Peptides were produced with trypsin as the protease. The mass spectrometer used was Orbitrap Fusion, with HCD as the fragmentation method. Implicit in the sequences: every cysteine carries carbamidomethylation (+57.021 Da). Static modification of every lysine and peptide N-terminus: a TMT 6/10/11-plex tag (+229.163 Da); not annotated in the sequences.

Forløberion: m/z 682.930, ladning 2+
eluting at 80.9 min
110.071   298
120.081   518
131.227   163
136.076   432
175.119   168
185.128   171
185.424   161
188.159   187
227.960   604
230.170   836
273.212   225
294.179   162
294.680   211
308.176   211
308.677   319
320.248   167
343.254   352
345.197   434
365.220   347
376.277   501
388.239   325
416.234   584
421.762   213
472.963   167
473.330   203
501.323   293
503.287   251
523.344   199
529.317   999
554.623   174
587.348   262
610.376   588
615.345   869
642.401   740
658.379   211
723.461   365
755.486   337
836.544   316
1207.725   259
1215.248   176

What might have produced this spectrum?
DALLISFK
Confidence: confident, 99%

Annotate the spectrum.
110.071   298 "unassigned"
120.081   518 "imm. F"
131.227   163 "unassigned"
136.076   432 "unassigned"
175.119   168 "unassigned"
185.128   171 "internal AL"
185.424   161 "unassigned"
188.159   187 "unassigned"
227.960   604 "unassigned"
230.170   836 "whole tag"
273.212   225 "unassigned"
294.179   162 "unassigned"
294.680   211 "unassigned"
308.176   211 "unassigned"
308.677   319 "unassigned"
320.248   167 "unassigned"
343.254   352 "unassigned"
345.197   434 "b1+"
365.220   347 "unassigned"
376.277   501 "y1+"
388.239   325 "a2+"
416.234   584 "b2+"
421.762   213 "unassigned"
472.963   167 "unassigned"
473.330   203 "unassigned"
501.323   293 "a3+"
503.287   251 "unassigned"
523.344   199 "y2+"
529.317   999 "b3+"
554.623   174 "unassigned"
587.348   262 "unassigned"
610.376   588 "y3+"
615.345   869 "unassigned"
642.401   740 "b4+"
658.379   211 "unassigned"
723.461   365 "y4+"
755.486   337 "b5+"
836.544   316 "y5+"
1207.725   259 "unassigned"
1215.248   176 "unassigned"

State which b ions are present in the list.
b1, b2, b3, b4 and b5.

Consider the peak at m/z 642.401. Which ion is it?
mz=642.401; ion=b4+; description=the first 4 residues (DALL), charge 1+

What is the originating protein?
Cleavage and polyadenylation specificity factor subunit 1 (Cpsf160, Q9V726), residues 94 to 101.